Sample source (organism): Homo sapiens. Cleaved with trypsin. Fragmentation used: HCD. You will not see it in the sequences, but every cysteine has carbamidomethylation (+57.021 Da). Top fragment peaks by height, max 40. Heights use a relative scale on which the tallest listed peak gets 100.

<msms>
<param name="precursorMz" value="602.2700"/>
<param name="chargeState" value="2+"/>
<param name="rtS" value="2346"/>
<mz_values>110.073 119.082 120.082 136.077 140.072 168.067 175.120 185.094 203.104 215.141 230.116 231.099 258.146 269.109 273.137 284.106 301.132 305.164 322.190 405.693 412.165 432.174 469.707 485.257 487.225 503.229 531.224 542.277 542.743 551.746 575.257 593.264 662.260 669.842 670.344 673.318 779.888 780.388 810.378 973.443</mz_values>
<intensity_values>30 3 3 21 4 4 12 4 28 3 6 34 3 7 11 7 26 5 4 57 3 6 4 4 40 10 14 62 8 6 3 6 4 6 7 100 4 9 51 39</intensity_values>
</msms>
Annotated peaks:
* 175.120 = y1 +R
* 322.190 = y2 +F
* 485.257 = y3 +Y
* 542.277 = y4 +G
* 673.318 = y5 +M
* 810.378 = y6 +H
* 405.693 = y6 2+
* 973.443 = y7 +Y
* 487.225 = y7 2+
* 551.746 = y8 2+ +Q(+0.98)
* 231.099 = b2 +TQ(+0.98)
* 531.224 = b4 +YH
* 662.260 = b5 +M
* 305.164 = y2-NH3
* 203.104 = a2
* 503.229 = a4
* 593.264 = parent-H2O 2+
* 269.109 = HM internal
* 273.137 = YH-CO internal
* 301.132 = YH internal
* 432.174 = YHM internal
* 110.073 = imm H
* 120.082 = imm F
* 136.077 = imm Y
Best match: TQ(+0.98)YHMGYFR [near certain]
Elemental formula: C55H74N14O15S
Monoisotopic mass: 1202.5179 Da
Precursor mass error: +6.3 ppm
Explained intensity: 88%
Measured neutral mass: 1202.525 Da
Residues the ladder does not order: none